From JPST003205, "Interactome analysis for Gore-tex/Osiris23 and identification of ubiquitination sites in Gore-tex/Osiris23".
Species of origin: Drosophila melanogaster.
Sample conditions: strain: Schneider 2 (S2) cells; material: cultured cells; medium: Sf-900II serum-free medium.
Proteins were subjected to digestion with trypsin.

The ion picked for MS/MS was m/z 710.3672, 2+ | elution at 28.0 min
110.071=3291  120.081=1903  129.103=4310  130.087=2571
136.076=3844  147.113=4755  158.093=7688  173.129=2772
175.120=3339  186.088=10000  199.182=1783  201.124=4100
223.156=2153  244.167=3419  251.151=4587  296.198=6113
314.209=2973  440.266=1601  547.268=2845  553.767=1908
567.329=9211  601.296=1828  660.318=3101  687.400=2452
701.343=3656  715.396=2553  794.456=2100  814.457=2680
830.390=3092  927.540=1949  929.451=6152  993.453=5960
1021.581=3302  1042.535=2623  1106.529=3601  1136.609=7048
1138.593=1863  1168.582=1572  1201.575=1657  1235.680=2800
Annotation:
147.113 → y_1 +K
440.266 → y_4 +HGV
701.343 → y_6 +NM(ox)
830.390 → y_7 +E
993.453 → y_8 +Y
1106.529 → y_9 +L
553.767 → y_9^2
201.124 → b_2 +IS
314.209 → b_3 +I
129.103 → y_1-H2O
130.087 → y_1-NH3
929.451 → y_8-CH4SO
1042.535 → y_9-CH4SO
601.296 → y_10-H2O^2
296.198 → b_3-H2O
173.129 → a_2
110.071 → imm. H
136.076 → imm. Y
Top candidate: ISILYENM(ox)HGVK
How sure: near certain, 99%
Formula: C63H102N16O19S; Theoretical neutral mass: 1418.7228 Da; Protein: Dynein light intermediate chain (Dlic, Q9VZ20); Location: 315-326; Protein's organism: Drosophila melanogaster; Stretches of unproven order: I1-S2, N7-M8, H9-V11